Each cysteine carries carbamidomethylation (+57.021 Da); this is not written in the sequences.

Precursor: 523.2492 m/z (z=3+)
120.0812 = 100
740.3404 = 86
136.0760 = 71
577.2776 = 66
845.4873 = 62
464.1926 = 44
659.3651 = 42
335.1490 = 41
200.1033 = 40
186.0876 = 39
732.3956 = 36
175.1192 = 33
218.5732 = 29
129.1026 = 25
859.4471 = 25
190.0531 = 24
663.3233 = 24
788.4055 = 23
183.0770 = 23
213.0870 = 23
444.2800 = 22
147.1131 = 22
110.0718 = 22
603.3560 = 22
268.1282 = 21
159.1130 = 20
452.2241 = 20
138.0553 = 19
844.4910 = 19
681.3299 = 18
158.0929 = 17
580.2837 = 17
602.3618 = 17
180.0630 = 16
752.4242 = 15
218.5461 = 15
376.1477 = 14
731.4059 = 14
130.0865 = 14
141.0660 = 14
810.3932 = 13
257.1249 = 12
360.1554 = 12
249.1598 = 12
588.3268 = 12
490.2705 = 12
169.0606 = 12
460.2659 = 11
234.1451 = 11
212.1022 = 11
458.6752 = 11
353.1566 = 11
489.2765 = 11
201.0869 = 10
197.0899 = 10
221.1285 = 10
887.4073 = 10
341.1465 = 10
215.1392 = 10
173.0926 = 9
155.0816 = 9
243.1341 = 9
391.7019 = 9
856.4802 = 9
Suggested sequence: SAHGVQTFYIECR
Est. probability: 99%
Mass error: +0.5 ppm | Intensity explained: 42% | Bond coverage: 9 of 12 | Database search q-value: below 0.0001 | From protein: Spectrin beta chain (beta-Spec, Q00963) | Residues: 950-962 | Neutral mass: 1566.726 Da | Residues whose order the peaks leave open: S1-G4
Interpreted peaks: {"imm H": 110.07, "imm F": 120.08, "imm Y": 136.08, "b(2)-H2O": 141.07, "y(1)-NH3": 158.09, "y(1)": 175.12, "int(IE-CO)": 215.14, "int(IE)": 243.13, "y(2)": 335.15, "b(4)": 353.16, "b(5)": 452.22, "y(3)": 464.19, "y(4)": 577.28, "b(6)": 580.28, "b(7)-H2O": 663.32, "b(7)": 681.33, "y(5)": 740.34, "b(8)-H2O": 810.39, "y(6)": 887.41}
Probably mixed in: ANAEAQVWR [z=2] - b(2) 186.09, b(3) 257.12, y(3) 460.27, y(4) 588.33, y(5) 659.37, y(6) 788.41, y(7) 859.45

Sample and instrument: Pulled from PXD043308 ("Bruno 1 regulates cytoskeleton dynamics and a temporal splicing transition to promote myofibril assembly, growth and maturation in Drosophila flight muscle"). The sample was sourced from Drosophila melanogaster. Experimental condition: material: flight muscle. Protein cleavage by trypsin. The mass spectrometer used was Q Exactive HF, with HCD as the fragmentation method.